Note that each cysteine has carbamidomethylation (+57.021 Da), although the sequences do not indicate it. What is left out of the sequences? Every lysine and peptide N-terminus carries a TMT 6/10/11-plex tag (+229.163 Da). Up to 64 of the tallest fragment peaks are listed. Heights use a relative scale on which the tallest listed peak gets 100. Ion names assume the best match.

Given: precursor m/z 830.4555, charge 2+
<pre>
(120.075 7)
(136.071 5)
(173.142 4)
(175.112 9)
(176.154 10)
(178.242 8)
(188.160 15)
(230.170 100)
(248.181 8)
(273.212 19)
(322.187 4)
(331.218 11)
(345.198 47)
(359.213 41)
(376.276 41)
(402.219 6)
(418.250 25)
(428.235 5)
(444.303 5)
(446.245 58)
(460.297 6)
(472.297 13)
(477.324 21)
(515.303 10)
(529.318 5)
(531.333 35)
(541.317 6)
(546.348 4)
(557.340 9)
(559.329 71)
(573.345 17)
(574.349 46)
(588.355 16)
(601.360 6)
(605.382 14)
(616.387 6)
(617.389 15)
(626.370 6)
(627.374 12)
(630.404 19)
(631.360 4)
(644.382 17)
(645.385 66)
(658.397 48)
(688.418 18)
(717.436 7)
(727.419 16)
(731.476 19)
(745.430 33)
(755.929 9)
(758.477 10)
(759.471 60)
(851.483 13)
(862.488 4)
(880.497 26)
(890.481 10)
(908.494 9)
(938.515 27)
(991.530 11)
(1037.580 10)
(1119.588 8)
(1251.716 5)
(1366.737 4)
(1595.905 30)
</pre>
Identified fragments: y1 at 376.28, y2 at 477.32, y3 at 605.38, b1 at 345.20, b2 at 446.25, b3 at 559.33, b4 at 658.40, b5 at 745.43, b6 at 908.49, y2-NH3 at 460.30, y3-NH3 at 588.36, y4-CH4SO at 688.42, y5-CH4SO at 851.48, y6-CH4SO at 938.52, y7-CH4SO at 1037.58, y9-CH4SO at 1251.72, b2-H2O at 428.24, b3-H2O at 541.32, b5-H2O at 727.42, b6-H2O at 890.48, b7-CH4SO at 991.53, b8-CH4SO at 1119.59, a2 at 418.25, a3 at 531.33, a4 at 630.40, a5 at 717.44, a6 at 880.50, cleaved tag at 230.17
First choice: DTLVSYM[Oxidation]QTK
Certainty: 99%
Next best: none in contention
Mods: oxidation on M7
Calculated mass: 1658.8955 Da
Precursor error: +0.6 ppm
Explained intensity: 57%
Bond coverage: 9 of 9
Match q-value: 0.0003
Taxon: Homo sapiens
Neutral mass: 1658.896 Da
Order not fixed by the main ion series: none

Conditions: The sample was taken from Homo sapiens. Protease: trypsin. Acquisition instrument: Q Exactive.